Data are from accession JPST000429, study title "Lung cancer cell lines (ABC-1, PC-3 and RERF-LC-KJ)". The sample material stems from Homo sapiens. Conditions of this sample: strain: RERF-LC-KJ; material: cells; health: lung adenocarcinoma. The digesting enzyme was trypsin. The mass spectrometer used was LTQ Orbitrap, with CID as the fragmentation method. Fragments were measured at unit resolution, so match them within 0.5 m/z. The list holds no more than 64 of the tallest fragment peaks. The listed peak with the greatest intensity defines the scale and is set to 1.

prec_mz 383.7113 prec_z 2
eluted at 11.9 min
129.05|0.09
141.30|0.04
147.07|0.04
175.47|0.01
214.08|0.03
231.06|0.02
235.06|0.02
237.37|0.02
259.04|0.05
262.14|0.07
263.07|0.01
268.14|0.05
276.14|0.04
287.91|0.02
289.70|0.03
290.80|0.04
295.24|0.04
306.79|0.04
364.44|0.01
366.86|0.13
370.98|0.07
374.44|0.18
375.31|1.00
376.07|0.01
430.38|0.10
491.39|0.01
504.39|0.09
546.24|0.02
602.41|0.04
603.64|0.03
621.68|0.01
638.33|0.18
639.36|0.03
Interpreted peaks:
| m/z | ion |
|---|---|
| 129.05 | y1-H2O |
| 147.07 | y1 |
| 259.04 | b2-NH3 |
| 276.14 | b2 |
| 374.44 | prec-H2O 2+ |
| 602.41 | b6-H2O |
| 638.33 | y6 |
| 639.36 | y6 isotope |
Assignment: QFVTGSK
Match probability: 0.70
Could also be: QFSGSLK [0.25]